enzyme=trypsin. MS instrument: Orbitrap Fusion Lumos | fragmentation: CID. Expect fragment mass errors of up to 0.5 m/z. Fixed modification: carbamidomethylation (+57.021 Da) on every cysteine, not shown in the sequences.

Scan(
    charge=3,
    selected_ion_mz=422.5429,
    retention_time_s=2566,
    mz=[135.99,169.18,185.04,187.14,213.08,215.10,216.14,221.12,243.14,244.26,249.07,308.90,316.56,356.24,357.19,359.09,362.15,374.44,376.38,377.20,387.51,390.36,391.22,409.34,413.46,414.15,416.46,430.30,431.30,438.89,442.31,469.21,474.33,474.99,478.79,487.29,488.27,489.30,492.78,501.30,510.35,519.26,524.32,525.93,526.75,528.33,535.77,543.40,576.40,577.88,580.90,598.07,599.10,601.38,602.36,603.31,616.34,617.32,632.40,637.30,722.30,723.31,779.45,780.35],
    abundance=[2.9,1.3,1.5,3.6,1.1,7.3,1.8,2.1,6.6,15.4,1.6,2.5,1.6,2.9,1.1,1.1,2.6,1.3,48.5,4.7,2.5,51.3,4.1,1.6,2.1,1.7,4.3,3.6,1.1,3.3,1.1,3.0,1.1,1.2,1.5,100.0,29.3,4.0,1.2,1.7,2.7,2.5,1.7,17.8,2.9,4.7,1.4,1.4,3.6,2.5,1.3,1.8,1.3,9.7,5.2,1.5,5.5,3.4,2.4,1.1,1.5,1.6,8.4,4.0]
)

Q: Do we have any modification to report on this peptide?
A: The answer is no.

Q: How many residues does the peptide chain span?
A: The peptide has 10 residues.

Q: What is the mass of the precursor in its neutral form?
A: Neutral mass: 1264.607 Da; formula: (m/z − 1.00728) × 3.

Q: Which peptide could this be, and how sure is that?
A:
1. AFHYPYPWGK (very high, 99%)

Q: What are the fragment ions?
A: 135.99 -> imm. Y, 244.26 -> y(4) 2+, 308.90 -> b(5) 2+, 356.24 -> b(3), 390.36 -> y(3) or b(6) 2+, 438.89 -> b(7) 2+, 487.29 -> y(4), 488.27 -> y(4) isotope, 519.26 -> b(4), 616.34 -> b(5), 779.45 -> b(6), 780.35 -> b(6) isotope

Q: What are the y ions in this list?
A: y4.

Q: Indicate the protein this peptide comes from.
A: Aminopeptidase N (L860_00670, A0A9X5R3L7), residues 248 to 257 (not unique: other genes encoding it, 1).

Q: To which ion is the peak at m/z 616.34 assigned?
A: That peak, m/z 616.34, is b(5): the first 5 residues (AFHYP), charge 1+.